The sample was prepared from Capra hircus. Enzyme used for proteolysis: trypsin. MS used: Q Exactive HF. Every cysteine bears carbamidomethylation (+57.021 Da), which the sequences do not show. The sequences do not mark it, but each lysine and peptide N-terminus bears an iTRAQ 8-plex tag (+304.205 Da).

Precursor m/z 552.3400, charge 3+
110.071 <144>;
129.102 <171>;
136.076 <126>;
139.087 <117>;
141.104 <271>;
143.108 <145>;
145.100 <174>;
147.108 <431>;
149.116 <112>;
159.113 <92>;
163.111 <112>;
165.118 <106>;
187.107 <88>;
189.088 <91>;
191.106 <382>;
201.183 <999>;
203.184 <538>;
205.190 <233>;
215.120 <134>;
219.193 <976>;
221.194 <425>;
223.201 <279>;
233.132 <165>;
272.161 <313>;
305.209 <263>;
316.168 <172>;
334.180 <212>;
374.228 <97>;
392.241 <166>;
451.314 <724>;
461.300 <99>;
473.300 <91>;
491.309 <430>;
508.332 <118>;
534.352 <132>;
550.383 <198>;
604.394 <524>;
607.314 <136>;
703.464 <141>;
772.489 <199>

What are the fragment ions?
m/z 451.314: y1
m/z 604.394: b3
m/z 491.309: b2
m/z 305.209: tag ion
m/z 772.489: b5-H2O
m/z 550.383: y2
m/z 392.241: b1
m/z 703.464: b4
m/z 473.300: b2-H2O

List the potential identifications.
1. SVLVSVSEVK - 0.99